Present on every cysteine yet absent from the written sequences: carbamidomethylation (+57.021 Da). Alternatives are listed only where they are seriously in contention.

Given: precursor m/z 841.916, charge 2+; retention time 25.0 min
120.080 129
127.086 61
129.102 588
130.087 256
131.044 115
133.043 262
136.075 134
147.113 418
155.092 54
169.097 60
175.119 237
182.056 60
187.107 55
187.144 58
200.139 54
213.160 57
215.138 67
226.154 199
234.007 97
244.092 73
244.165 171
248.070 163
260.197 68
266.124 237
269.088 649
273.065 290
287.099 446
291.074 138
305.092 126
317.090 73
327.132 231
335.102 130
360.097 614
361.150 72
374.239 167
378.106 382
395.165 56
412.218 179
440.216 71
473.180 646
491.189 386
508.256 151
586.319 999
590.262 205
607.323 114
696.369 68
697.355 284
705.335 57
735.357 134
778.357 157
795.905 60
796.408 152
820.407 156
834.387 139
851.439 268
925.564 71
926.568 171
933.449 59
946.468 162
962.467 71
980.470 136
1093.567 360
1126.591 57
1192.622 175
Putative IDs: {"[+43.0058]-SCSLVLEHQPDNIK": "firm"}
Mods: carbamylation on the N-terminus | Intensity explained: 62% | Protein match: Peptidyl-prolyl cis-trans isomerase FKBP8 (FKBP8, Q14318) | Location: 294-307 | Observed mass: 1681.817 Da | Order not shown by the fragments: H8-Q9, P10-D11
Assignments: 129.102 y1-H2O | 130.087 y1-NH3 | 131.044 b1 | 133.043 imm. C(cam) | 147.113 y1 | 213.160 LV internal | 248.070 CS internal | 260.197 y2 | 266.124 HQ internal | 273.065 b2-H2O | 291.074 b2 | 327.132 PDN internal | 360.097 b3-H2O | 361.150 CSL internal | 374.239 y3 | 378.106 b3 | 395.165 EHQ internal | 440.216 PDNI internal | 473.180 b4-H2O | 491.189 b4 | 586.319 y5 | 590.262 b5 | 696.369 y6-H2O | 697.355 y6-NH3 | 851.439 y7 | 962.467 y8-H2O | 980.470 y8 | 1093.567 y9 | 1192.622 y10

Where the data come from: The sample was sourced from Homo sapiens. Sample details: material: lung tissue; clinical group: lung squamous cell carcinoma tumor; method: label-free LC-MS/MS, Q Exactive, basic reversed-phase fractionation; fraction: bRPLC fraction 07. The enzyme used for digestion was trypsin. Fragmentation type: HCD.